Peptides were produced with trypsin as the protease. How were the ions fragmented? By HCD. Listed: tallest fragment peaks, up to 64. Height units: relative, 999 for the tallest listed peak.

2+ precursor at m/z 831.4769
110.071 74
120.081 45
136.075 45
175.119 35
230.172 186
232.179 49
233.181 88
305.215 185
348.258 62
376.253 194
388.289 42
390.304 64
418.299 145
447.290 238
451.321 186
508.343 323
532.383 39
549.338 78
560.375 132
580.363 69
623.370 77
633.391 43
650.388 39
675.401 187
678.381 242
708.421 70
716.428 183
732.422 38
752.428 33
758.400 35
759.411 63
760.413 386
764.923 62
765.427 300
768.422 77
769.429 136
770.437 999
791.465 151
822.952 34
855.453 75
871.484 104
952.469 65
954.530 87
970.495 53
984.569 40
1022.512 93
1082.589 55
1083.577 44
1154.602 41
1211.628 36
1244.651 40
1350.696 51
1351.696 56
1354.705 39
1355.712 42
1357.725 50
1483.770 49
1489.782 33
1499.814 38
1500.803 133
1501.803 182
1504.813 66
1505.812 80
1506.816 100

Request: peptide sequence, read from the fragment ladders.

Taking the precursor at m/z 831.4769 with its charge of 2+, we get a neutral mass of 1660.939 Da.

y-ion series, C-terminus onward, starting at 19.018 (water plus a proton):
y1 451.321: +432.303 = K(+304.21)
y2 580.363: +129.042 = E
y3 708.421: +128.058 = Q
y4 871.484: +163.063 = Y
y5 984.569: +113.085 = L/I
y7 1244.651: +260.082 = a gap (could be E + M, in either order)
What is left from the last y ion to MH+: 417.30 = L/I with the terminal +304.21

b series, read from the N-terminus, starting from a proton (1.007):
b1 418.299: +417.292 = L/I with the terminal +304.21
b2 549.338: +131.039 = M
b3 678.381: +129.043 = E
b4 791.465: +113.084 = L/I
b5 954.530: +163.065 = Y
b6 1082.589: +128.059 = Q
b7 1211.628: +129.039 = E
(MH+ - H2O) less the final b ion: 432.31 = K(+304.21)

Peptide matched to the spectrum: (+304.21)-LMEIYQEK(+304.21), computed mass 1660.936 Da. The ladders do not distinguish L from I.

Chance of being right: 99%
Matched peaks: y1 = 451.321; y2 = 580.363; y3 = 708.421; y4 = 871.484; y5 = 984.569; y7 = 1244.651; b1 = 418.299; b2 = 549.338; b3 = 678.381; b4 = 791.465; b5 = 954.530; b6 = 1082.589; b7 = 1211.628; a1 = 390.304; a3 = 650.388; Y immonium = 136.075; whole tag = 305.215